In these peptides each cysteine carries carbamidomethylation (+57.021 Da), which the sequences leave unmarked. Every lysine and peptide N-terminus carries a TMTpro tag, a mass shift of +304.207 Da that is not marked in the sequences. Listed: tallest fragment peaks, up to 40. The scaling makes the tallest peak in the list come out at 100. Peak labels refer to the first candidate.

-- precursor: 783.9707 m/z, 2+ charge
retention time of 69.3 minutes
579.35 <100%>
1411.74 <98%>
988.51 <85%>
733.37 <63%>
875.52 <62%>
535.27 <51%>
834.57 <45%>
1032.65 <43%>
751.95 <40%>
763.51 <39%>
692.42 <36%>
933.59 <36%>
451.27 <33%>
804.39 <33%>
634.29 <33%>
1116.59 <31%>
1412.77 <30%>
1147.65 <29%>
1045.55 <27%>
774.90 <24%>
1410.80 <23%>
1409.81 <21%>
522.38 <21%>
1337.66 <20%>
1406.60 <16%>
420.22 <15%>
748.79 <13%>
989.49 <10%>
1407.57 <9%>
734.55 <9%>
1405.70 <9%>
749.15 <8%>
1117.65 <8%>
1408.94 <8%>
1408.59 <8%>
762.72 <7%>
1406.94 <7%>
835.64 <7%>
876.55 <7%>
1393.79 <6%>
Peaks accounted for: 451.27 -> y1; 522.38 -> y2; 579.35 -> y3; 692.42 -> y4; 763.51 -> y5; 834.57 -> y6; 933.59 -> y7; 1032.65 -> y8; 1147.65 -> y9; 420.22 -> b1; 535.27 -> b2; 634.29 -> b3; 733.37 -> b4; 804.39 -> b5; 875.52 -> b6; 988.51 -> b7; 1045.55 -> b8; 1116.59 -> b9; 774.90 -> precursor-H2O++; 734.55 -> b4 isotope; 835.64 -> y6 isotope; 876.55 -> b6 isotope; 989.49 -> b7 isotope; 1117.65 -> b9 isotope
Sequence: DDVVAAIGAK
Estimated probability: 99%
Alternative assignments: none in contention
PTMs: only the fixed ones
Molecular formula: C57[13C]14H121N13[15N]4O21
Error: -0.4 ppm
Intensity explained: 72%
Cleavages seen: 9 of 9
Order not fixed by the main ion series: none

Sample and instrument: The biological source of the sample is Streptomyces formicae. Conditions of this sample: material: whole-cell biomass; medium: SFM agar; time: 5 days growth. Protease: trypsin. Spectra from Orbitrap Eclipse, fragmentation method CID. Fragment tolerance: 0.5 m/z.